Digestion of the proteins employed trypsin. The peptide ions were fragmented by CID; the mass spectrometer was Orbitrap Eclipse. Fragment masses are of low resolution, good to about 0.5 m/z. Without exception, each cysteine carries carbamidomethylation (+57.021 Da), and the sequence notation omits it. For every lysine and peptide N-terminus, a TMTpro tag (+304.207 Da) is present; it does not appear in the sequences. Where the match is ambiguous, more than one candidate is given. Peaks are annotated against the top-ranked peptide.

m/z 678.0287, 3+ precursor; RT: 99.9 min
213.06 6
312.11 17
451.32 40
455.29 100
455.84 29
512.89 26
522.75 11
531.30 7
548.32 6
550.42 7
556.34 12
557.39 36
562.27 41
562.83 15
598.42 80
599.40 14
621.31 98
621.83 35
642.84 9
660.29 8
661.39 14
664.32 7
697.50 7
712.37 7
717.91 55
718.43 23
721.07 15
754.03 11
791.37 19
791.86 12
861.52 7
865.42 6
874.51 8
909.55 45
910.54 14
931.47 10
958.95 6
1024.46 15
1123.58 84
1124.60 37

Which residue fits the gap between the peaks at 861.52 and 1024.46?
Taking the difference yields 162.94, in agreement with tyrosine (Y), residue mass 163.06.

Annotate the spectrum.
- y(1)+ +K, 451.32
- y(2)+ +F, 598.42
- y(3)+ +V, 697.50
- y(5)+ +PD, 909.55
- y(5)++, 455.29
- b(4)+, 861.52
- b(5)+ +Y, 1024.46
- b(5)++, 512.89
- b(6)+ +V, 1123.58
- b(6)++, 562.27
- b(10)++, 791.86
- a(3)+, 718.43
- y(5)+ isotope, 910.54
- b(6)+ isotope, 1124.60

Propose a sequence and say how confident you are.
{"FM(ox)FDYVPDVFK": 0.99}

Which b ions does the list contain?
b4, b5, b6 and b10.